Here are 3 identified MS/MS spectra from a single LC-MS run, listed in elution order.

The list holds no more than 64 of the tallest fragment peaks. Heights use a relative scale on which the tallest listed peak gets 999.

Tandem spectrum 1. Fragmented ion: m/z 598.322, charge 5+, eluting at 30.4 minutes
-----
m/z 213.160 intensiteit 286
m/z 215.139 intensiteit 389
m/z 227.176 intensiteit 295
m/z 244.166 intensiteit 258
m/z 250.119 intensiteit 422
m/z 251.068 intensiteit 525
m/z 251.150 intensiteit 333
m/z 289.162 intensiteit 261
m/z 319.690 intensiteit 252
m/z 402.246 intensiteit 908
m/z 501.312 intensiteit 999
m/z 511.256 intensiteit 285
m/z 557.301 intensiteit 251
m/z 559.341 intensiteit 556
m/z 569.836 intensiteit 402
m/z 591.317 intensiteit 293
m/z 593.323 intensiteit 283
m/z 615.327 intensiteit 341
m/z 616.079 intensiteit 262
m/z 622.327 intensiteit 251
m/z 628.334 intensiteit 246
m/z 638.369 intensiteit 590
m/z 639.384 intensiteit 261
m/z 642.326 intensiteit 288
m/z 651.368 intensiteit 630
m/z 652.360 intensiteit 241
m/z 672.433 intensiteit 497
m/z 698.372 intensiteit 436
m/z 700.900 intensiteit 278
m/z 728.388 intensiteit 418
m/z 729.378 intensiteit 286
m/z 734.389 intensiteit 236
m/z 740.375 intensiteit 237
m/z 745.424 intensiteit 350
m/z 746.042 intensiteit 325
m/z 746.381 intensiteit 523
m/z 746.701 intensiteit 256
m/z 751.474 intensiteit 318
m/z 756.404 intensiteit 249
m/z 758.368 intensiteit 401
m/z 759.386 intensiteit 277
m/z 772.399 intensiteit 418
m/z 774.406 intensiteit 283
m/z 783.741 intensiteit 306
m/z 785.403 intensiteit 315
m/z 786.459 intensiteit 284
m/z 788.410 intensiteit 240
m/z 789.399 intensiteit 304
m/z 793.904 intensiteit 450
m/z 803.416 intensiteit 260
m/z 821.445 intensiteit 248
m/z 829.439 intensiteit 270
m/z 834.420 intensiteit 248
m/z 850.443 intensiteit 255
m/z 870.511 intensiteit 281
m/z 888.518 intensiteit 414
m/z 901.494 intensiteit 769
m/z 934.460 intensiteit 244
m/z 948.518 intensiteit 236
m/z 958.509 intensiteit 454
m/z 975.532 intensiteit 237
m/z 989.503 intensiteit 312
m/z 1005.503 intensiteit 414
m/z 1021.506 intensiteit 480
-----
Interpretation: GFRVVINDGKEGGQEVYHLHIHVLGGR with an M+1 precursor
Probability: 0.99
Alternatives: none found
Monoisotopic mass: 2985.5686 Da
Bonds covered: 18 of 26
Residues whose order the peaks leave open: G1-F2, R3-V5, K10-E11, H18-L19, G25-R27
What each peak is:
-----
m/z 213.160 intensiteit 286 <int VI>
m/z 215.139 intensiteit 389 <n/a>
m/z 227.176 intensiteit 295 <n/a>
m/z 244.166 intensiteit 258 <n/a>
m/z 250.119 intensiteit 422 <n/a>
m/z 251.068 intensiteit 525 <n/a>
m/z 251.150 intensiteit 333 <int HL>
m/z 289.162 intensiteit 261 <y3>
m/z 319.690 intensiteit 252 <y6++>
m/z 402.246 intensiteit 908 <y4>
m/z 501.312 intensiteit 999 <y5>
m/z 511.256 intensiteit 285 <n/a>
m/z 557.301 intensiteit 251 <y25^5>
m/z 559.341 intensiteit 556 <b5>
m/z 569.836 intensiteit 402 <y10++>
m/z 591.317 intensiteit 293 <y16+++>
m/z 593.323 intensiteit 283 <n/a>
m/z 615.327 intensiteit 341 <n/a>
m/z 616.079 intensiteit 262 <n/a>
m/z 622.327 intensiteit 251 <n/a>
m/z 628.334 intensiteit 246 <b12-NH3++>
m/z 638.369 intensiteit 590 <y6>
m/z 639.384 intensiteit 261 <n/a>
m/z 642.326 intensiteit 288 <n/a>
m/z 651.368 intensiteit 630 <y11++>
m/z 652.360 intensiteit 241 <n/a>
m/z 672.433 intensiteit 497 <n/a>
m/z 698.372 intensiteit 436 <n/a>
m/z 700.900 intensiteit 278 <y12++>
m/z 728.388 intensiteit 418 <n/a>
m/z 729.378 intensiteit 286 <b14++>
m/z 734.389 intensiteit 236 <y20+++>
m/z 740.375 intensiteit 237 <n/a>
m/z 745.424 intensiteit 350 <n/a>
m/z 746.042 intensiteit 325 <b20+++>
m/z 746.381 intensiteit 523 <b20+++ isotope>
m/z 746.701 intensiteit 256 <n/a>
m/z 751.474 intensiteit 318 <n/a>
m/z 756.404 intensiteit 249 <y13-H2O++>
m/z 758.368 intensiteit 401 <n/a>
m/z 759.386 intensiteit 277 <n/a>
m/z 772.399 intensiteit 418 <y21+++>
m/z 774.406 intensiteit 283 <n/a>
m/z 783.741 intensiteit 306 <b21+++>
m/z 785.403 intensiteit 315 <n/a>
m/z 786.459 intensiteit 284 <b7>
m/z 788.410 intensiteit 240 <n/a>
m/z 789.399 intensiteit 304 <n/a>
m/z 793.904 intensiteit 450 <b15++>
m/z 803.416 intensiteit 260 <n/a>
m/z 821.445 intensiteit 248 <n/a>
m/z 829.439 intensiteit 270 <y14++>
m/z 834.420 intensiteit 248 <b16-H2O++>
m/z 850.443 intensiteit 255 <n/a>
m/z 870.511 intensiteit 281 <n/a>
m/z 888.518 intensiteit 414 <y8>
m/z 901.494 intensiteit 769 <b8>
m/z 934.460 intensiteit 244 <n/a>
m/z 948.518 intensiteit 236 <n/a>
m/z 958.509 intensiteit 454 <b9>
m/z 975.532 intensiteit 237 <n/a>
m/z 989.503 intensiteit 312 <n/a>
m/z 1005.503 intensiteit 414 <n/a>
m/z 1021.506 intensiteit 480 <n/a>
-----

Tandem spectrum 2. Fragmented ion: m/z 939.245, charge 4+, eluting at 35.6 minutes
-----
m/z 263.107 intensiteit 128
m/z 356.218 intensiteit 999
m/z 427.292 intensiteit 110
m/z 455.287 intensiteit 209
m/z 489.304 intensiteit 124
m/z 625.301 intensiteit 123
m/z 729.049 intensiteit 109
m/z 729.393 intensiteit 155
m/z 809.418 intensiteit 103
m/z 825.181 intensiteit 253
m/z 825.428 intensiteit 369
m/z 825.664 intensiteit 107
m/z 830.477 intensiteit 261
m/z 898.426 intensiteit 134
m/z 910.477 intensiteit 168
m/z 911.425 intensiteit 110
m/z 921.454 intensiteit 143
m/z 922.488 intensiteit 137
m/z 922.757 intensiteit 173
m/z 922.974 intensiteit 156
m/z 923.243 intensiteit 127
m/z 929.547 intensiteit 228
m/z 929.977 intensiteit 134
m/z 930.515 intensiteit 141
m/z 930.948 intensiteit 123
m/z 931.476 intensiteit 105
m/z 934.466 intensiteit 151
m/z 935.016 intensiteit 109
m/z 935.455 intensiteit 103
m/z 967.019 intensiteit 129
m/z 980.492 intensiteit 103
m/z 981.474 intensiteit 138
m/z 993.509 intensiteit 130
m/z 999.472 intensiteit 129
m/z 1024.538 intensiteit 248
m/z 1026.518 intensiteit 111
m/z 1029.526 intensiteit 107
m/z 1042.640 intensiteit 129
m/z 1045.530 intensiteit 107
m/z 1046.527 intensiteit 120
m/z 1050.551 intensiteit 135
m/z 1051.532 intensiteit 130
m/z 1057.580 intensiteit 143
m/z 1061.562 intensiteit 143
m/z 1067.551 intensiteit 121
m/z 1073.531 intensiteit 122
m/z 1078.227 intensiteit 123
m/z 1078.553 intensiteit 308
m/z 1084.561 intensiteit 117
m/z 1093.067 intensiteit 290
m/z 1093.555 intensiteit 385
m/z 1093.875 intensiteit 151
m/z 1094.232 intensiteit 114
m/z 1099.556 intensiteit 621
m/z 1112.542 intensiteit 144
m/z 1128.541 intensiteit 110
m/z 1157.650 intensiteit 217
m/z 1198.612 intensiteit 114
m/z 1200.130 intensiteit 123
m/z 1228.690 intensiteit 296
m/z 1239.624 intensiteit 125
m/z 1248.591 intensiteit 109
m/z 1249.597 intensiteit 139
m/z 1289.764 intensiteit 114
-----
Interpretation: IEIVPNKDDNTLTIHDTGIGM[+15.9949]TKADLVNNLGTIAK with an M+3 precursor
Probability: 0.85
Alternatives: other, 0.15
Monoisotopic mass: 3749.9510 Da
Bonds covered: 15 of 34
Residues whose order the peaks leave open: I1-I3, P5-D9, N10-T11, T13-I14, H15-D16, T17-I19, G20-K23, G31-K35
What each peak is:
-----
m/z 263.107 intensiteit 128 <n/a>
m/z 356.218 intensiteit 999 <b3>
m/z 427.292 intensiteit 110 <a4>
m/z 455.287 intensiteit 209 <b4>
m/z 489.304 intensiteit 124 <y5>
m/z 625.301 intensiteit 123 <n/a>
m/z 729.049 intensiteit 109 <y21+++>
m/z 729.393 intensiteit 155 <n/a>
m/z 809.418 intensiteit 103 <n/a>
m/z 825.181 intensiteit 253 <n/a>
m/z 825.428 intensiteit 369 <n/a>
m/z 825.664 intensiteit 107 <n/a>
m/z 830.477 intensiteit 261 <y8>
m/z 898.426 intensiteit 134 <n/a>
m/z 910.477 intensiteit 168 <n/a>
m/z 911.425 intensiteit 110 <n/a>
m/z 921.454 intensiteit 143 <n/a>
m/z 922.488 intensiteit 137 <n/a>
m/z 922.757 intensiteit 173 <n/a>
m/z 922.974 intensiteit 156 <n/a>
m/z 923.243 intensiteit 127 <n/a>
m/z 929.547 intensiteit 228 <y9>
m/z 929.977 intensiteit 134 <n/a>
m/z 930.515 intensiteit 141 <n/a>
m/z 930.948 intensiteit 123 <n/a>
m/z 931.476 intensiteit 105 <n/a>
m/z 934.466 intensiteit 151 <n/a>
m/z 935.016 intensiteit 109 <n/a>
m/z 935.455 intensiteit 103 <n/a>
m/z 967.019 intensiteit 129 <y19++>
m/z 980.492 intensiteit 103 <b18-NH3++>
m/z 981.474 intensiteit 138 <n/a>
m/z 993.509 intensiteit 130 <n/a>
m/z 999.472 intensiteit 129 <n/a>
m/z 1024.538 intensiteit 248 <b9>
m/z 1026.518 intensiteit 111 <n/a>
m/z 1029.526 intensiteit 107 <n/a>
m/z 1042.640 intensiteit 129 <y10>
m/z 1045.530 intensiteit 107 <b19++>
m/z 1046.527 intensiteit 120 <n/a>
m/z 1050.551 intensiteit 135 <b29+++>
m/z 1051.532 intensiteit 130 <n/a>
m/z 1057.580 intensiteit 143 <n/a>
m/z 1061.562 intensiteit 143 <n/a>
m/z 1067.551 intensiteit 121 <n/a>
m/z 1073.531 intensiteit 122 <n/a>
m/z 1078.227 intensiteit 123 <n/a>
m/z 1078.553 intensiteit 308 <n/a>
m/z 1084.561 intensiteit 117 <y21-NH3++>
m/z 1093.067 intensiteit 290 <y21++>
m/z 1093.555 intensiteit 385 <n/a>
m/z 1093.875 intensiteit 151 <n/a>
m/z 1094.232 intensiteit 114 <n/a>
m/z 1099.556 intensiteit 621 <y31+++>
m/z 1112.542 intensiteit 144 <n/a>
m/z 1128.541 intensiteit 110 <n/a>
m/z 1157.650 intensiteit 217 <y11>
m/z 1198.612 intensiteit 114 <n/a>
m/z 1200.130 intensiteit 123 <y23++>
m/z 1228.690 intensiteit 296 <y12>
m/z 1239.624 intensiteit 125 <b11>
m/z 1248.591 intensiteit 109 <n/a>
m/z 1249.597 intensiteit 139 <n/a>
m/z 1289.764 intensiteit 114 <n/a>
-----

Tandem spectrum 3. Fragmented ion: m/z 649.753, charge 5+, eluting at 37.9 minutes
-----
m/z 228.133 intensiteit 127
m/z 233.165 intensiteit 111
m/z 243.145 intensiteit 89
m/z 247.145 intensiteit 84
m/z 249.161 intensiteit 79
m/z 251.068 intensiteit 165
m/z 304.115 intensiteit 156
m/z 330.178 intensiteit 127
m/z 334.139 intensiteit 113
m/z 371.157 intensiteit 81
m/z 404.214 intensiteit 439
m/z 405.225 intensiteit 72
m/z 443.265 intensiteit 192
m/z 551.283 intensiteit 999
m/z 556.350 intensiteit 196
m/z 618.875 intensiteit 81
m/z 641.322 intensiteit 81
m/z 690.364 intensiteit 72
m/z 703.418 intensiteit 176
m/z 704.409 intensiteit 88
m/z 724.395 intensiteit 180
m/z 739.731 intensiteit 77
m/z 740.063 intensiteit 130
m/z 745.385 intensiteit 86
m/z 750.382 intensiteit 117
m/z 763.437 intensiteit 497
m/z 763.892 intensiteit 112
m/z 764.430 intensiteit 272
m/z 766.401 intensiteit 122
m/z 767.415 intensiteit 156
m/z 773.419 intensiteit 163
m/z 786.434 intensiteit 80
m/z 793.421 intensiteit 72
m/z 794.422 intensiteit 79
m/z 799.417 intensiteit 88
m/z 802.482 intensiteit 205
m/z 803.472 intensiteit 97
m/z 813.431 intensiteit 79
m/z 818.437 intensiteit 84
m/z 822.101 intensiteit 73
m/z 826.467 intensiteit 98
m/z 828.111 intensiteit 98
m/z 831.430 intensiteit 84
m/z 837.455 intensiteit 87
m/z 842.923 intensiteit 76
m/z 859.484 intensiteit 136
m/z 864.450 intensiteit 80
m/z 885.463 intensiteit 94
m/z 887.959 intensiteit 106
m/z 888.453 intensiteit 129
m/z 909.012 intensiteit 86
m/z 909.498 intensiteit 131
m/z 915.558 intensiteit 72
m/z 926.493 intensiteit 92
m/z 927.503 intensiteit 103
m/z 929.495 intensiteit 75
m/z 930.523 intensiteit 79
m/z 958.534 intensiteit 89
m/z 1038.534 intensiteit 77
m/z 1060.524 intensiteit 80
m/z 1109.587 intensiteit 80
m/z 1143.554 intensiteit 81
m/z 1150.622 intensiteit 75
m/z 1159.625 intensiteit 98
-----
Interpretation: SKNILFVINKPDVYKSPASDTYIVFGEAK with an M+1 precursor
Probability: 0.90
Alternatives: none found
Monoisotopic mass: 3242.7227 Da
Bonds covered: 12 of 28
Residues whose order the peaks leave open: S1-N3, N9-V13, Y14-D20, I23-V24, G26-K29
What each peak is:
-----
m/z 228.133 intensiteit 127 <int NI>
m/z 233.165 intensiteit 111 <n/a>
m/z 243.145 intensiteit 89 <int KN>
m/z 247.145 intensiteit 84 <int FV>
m/z 249.161 intensiteit 79 <n/a>
m/z 251.068 intensiteit 165 <n/a>
m/z 304.115 intensiteit 156 <int SDT>
m/z 330.178 intensiteit 127 <b3>
m/z 334.139 intensiteit 113 <int FGE>
m/z 371.157 intensiteit 81 <int PASD>
m/z 404.214 intensiteit 439 <y4>
m/z 405.225 intensiteit 72 <n/a>
m/z 443.265 intensiteit 192 <b4>
m/z 551.283 intensiteit 999 <y5>
m/z 556.350 intensiteit 196 <b5>
m/z 618.875 intensiteit 81 <b11-H2O++>
m/z 641.322 intensiteit 81 <n/a>
m/z 690.364 intensiteit 72 <n/a>
m/z 703.418 intensiteit 176 <b6>
m/z 704.409 intensiteit 88 <n/a>
m/z 724.395 intensiteit 180 <n/a>
m/z 739.731 intensiteit 77 <b20+++>
m/z 740.063 intensiteit 130 <b20+++ isotope>
m/z 745.385 intensiteit 86 <n/a>
m/z 750.382 intensiteit 117 <n/a>
m/z 763.437 intensiteit 497 <y7>
m/z 763.892 intensiteit 112 <n/a>
m/z 764.430 intensiteit 272 <n/a>
m/z 766.401 intensiteit 122 <n/a>
m/z 767.415 intensiteit 156 <n/a>
m/z 773.419 intensiteit 163 <b21+++>
m/z 786.434 intensiteit 80 <n/a>
m/z 793.421 intensiteit 72 <n/a>
m/z 794.422 intensiteit 79 <n/a>
m/z 799.417 intensiteit 88 <n/a>
m/z 802.482 intensiteit 205 <b7>
m/z 803.472 intensiteit 97 <n/a>
m/z 813.431 intensiteit 79 <n/a>
m/z 818.437 intensiteit 84 <n/a>
m/z 822.101 intensiteit 73 <n/a>
m/z 826.467 intensiteit 98 <n/a>
m/z 828.111 intensiteit 98 <n/a>
m/z 831.430 intensiteit 84 <n/a>
m/z 837.455 intensiteit 87 <n/a>
m/z 842.923 intensiteit 76 <n/a>
m/z 859.484 intensiteit 136 <n/a>
m/z 864.450 intensiteit 80 <n/a>
m/z 885.463 intensiteit 94 <n/a>
m/z 887.959 intensiteit 106 <n/a>
m/z 888.453 intensiteit 129 <y16++>
m/z 909.012 intensiteit 86 <n/a>
m/z 909.498 intensiteit 131 <n/a>
m/z 915.558 intensiteit 72 <b8>
m/z 926.493 intensiteit 92 <y8>
m/z 927.503 intensiteit 103 <y8 isotope>
m/z 929.495 intensiteit 75 <n/a>
m/z 930.523 intensiteit 79 <n/a>
m/z 958.534 intensiteit 89 <n/a>
m/z 1038.534 intensiteit 77 <n/a>
m/z 1060.524 intensiteit 80 <n/a>
m/z 1109.587 intensiteit 80 <n/a>
m/z 1143.554 intensiteit 81 <n/a>
m/z 1150.622 intensiteit 75 <b21-H2O++>
m/z 1159.625 intensiteit 98 <b21++>
-----

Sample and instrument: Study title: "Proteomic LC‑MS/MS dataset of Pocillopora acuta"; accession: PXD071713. The sample under study is from Pocillopora acuta. The sample: material: whole larvae (pool of 10); time: planula larva. The proteins had been digested by trypsin. The instrument in this experiment was Q Exactive HF; ions were fragmented by HCD.